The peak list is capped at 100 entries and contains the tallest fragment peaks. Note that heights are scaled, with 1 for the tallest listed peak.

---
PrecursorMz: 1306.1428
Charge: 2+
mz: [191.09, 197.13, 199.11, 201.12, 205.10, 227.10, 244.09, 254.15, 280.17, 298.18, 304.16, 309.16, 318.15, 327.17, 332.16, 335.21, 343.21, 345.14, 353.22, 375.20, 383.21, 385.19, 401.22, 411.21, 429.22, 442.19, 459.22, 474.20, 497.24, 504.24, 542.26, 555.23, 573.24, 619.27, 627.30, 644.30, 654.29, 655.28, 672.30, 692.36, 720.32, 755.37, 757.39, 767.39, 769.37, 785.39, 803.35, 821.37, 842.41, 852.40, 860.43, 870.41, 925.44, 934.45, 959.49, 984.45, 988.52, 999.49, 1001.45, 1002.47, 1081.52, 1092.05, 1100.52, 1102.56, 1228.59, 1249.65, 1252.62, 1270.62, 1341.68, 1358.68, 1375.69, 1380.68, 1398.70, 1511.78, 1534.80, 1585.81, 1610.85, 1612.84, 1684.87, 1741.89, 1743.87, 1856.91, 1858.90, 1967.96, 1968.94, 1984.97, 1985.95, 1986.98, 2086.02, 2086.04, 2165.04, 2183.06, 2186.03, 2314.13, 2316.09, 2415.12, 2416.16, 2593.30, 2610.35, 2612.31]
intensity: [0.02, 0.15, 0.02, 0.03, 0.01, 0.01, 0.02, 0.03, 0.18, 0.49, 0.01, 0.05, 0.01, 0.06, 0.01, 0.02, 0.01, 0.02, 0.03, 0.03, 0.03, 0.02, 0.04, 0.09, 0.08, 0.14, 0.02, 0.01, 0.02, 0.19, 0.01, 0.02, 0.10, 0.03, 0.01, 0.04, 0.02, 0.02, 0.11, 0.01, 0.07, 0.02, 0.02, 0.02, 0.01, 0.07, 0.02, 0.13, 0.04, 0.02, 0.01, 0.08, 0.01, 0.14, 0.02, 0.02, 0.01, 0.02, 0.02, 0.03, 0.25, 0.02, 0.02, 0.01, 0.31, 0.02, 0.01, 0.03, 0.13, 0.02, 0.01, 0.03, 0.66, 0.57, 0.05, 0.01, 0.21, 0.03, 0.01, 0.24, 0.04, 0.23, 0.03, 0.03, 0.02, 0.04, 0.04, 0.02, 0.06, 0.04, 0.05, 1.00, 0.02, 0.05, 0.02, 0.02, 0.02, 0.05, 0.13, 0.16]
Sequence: PVTMPTQDMVLGLFFLTTDEAER (0.99)
Elemental formula: C116H183N27O37S2; Intensity explained: 82%; Organism: Streptomyces rimosus; Stretches of unproven order: P1-V2, E22-R23
Fragment assignments: 197.13 b2; 199.11 int(PT); 201.12 int(VT); 244.09 int(QD); 280.17 b3-H2O; 298.18 b3; 304.16 y2; 309.16 int(PTQ-H2O); 327.17 int(PTQ); 332.16 int(VTM); 345.14 int(TQD); 375.20 y3; 401.22 a4; 411.21 b4-H2O; 429.22 b4; 442.19 int(PTQD); 474.20 int(QDMV); 504.24 y4; 573.24 int(PTQDM); 619.27 y5; 672.30 int(PTQDMV); 720.32 y6; 755.37 b7; 803.35 y7-H2O; 821.37 y7; 842.41 a8; 852.40 b8-H2O; 870.41 b8; 934.45 y8; 1001.45 b9; 1081.52 y9; 1092.05 y19 2+; 1100.52 b10; 1228.59 y10; 1252.62 b12-H2O; 1270.62 b12; 1341.68 y11; 1380.68 y12-H2O; 1398.70 y12; 1511.78 y13; 1610.85 y14; 1741.89 y15; 1856.91 y16; 1967.96 y17-NH3; 1984.97 y17; 2086.02 y18; 2165.04 y19-H2O; 2183.06 y19; 2314.13 y20

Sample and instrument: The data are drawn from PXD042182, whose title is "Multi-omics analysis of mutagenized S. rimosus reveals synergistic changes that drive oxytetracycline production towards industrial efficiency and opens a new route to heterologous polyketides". The sample was prepared from Streptomyces rimosus subsp. rimosus. Sample details: material: cells. Protease used: trypsin. Spectra from Q Exactive HF. The peak lists were processed by MaxQuant, which moves fragments of known charge to their 1+ m/z.